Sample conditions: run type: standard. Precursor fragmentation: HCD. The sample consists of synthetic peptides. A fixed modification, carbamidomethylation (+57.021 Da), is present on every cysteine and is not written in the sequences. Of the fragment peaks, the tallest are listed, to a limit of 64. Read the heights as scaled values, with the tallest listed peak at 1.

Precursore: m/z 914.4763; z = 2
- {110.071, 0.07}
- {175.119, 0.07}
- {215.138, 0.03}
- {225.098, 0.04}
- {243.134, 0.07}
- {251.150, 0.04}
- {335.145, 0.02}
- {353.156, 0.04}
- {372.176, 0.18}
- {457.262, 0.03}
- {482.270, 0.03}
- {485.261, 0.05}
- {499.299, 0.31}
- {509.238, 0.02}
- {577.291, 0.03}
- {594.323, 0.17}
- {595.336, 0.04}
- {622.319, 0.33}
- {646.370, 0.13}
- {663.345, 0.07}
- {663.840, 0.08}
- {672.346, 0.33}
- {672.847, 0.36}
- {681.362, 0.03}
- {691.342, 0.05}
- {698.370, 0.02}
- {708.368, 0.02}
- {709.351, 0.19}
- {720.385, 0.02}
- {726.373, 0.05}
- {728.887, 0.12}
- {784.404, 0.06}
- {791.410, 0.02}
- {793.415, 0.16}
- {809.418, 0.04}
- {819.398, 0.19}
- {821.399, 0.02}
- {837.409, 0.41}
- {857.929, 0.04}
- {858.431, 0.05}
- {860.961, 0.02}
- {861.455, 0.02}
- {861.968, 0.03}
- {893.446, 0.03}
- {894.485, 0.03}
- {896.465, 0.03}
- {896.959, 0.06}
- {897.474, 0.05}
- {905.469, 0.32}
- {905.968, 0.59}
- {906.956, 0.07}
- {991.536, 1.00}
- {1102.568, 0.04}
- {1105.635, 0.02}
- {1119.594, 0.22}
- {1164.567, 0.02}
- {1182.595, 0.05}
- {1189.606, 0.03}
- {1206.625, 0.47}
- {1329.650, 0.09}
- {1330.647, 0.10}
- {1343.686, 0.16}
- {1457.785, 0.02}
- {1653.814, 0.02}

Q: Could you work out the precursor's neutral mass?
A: Subtract 1.00728 from the m/z and multiply the result by 2: 1826.938 Da.

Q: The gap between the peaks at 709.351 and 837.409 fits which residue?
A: The gap is 128.058, which matches glutamine (Q), residue mass 128.059.

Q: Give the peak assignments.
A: 175.119 = y1, 499.299 = y5, 646.370 = y6, 894.485 = y8, 991.536 = y9, 1119.594 = y10, 1206.625 = y11, 1343.686 = y12, 672.346 = y12(2+), 728.887 = y13(2+), 793.415 = y14(2+), 857.929 = y15(2+), 243.134 = b2, 372.176 = b3, 485.261 = b4, 622.319 = b5, 709.351 = b6, 837.409 = b7, 1329.650 = b11, 1653.814 = b15, 482.270 = y5-NH3, 1102.568 = y10-NH3, 1189.606 = y11-NH3, 663.345 = y12-H2O(2+), 784.404 = y14-H2O(2+), 691.342 = b6-H2O, 819.398 = b7-H2O, 1164.567 = b10-H2O, 215.138 = a2, 457.262 = a4, 594.323 = a5, 809.418 = a7, 905.469 = p-H2O(2+), 905.968 = p-NH3(2+), 225.098 = internal HS, 251.150 = internal LH, 335.145 = internal HSQ-H2O, 353.156 = internal HSQ, 509.238 = internal EELH, 110.071 = immonium H, 663.840 = y12-H2O(2+) 13C, 672.847 = y12(2+) 13C, 858.431 = y15(2+) 13C, 1330.647 = b11 13C

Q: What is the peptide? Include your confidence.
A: LEELHSQPTFFPGGLR [near certain]

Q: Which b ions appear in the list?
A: b2, b3, b4, b5, b6, b7, b11 and b15.

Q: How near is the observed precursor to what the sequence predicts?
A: The calculated m/z is 914.4730, so the error is +3.6 ppm.